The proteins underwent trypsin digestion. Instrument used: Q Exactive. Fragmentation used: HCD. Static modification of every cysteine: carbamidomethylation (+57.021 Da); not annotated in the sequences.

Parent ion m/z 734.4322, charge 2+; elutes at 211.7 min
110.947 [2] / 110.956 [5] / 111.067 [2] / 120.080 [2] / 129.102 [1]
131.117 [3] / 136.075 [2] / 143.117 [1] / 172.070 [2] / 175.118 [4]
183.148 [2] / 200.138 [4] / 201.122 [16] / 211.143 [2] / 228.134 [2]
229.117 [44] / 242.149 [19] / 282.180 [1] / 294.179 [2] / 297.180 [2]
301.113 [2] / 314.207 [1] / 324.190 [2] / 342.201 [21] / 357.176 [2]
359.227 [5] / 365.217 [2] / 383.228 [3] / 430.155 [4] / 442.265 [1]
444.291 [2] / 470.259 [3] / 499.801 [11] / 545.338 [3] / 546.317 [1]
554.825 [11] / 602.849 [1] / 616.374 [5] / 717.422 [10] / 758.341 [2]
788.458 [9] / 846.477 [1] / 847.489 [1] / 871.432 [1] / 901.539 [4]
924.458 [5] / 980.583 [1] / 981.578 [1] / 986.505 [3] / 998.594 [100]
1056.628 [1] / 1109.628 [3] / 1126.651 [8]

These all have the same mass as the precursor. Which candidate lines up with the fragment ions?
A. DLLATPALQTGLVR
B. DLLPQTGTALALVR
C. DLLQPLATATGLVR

Candidate C.

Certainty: confident, 99%
Fragment matches: 998.594 -> y10, 229.117 -> b2, 342.201 -> b3, 242.149 -> int. LQ, 201.122 -> a2, 554.825 -> y11-H2O++, 499.801 -> y10++, 717.422 -> y7, 788.458 -> y8, 1126.651 -> y11, 616.374 -> y6, 175.118 -> y1, 901.539 -> y9, 470.259 -> b4, 545.338 -> y5, 1109.628 -> y11-NH3, 383.228 -> int. PLAT, 444.291 -> y4, 183.148 -> int. PL-CO, 211.143 -> int. PL, 324.190 -> b3-H2O, 981.578 -> y10-H2O isotope, 980.583 -> y10-H2O, 282.180 -> int. PLA, 442.265 -> y9-H2O++, 314.207 -> a3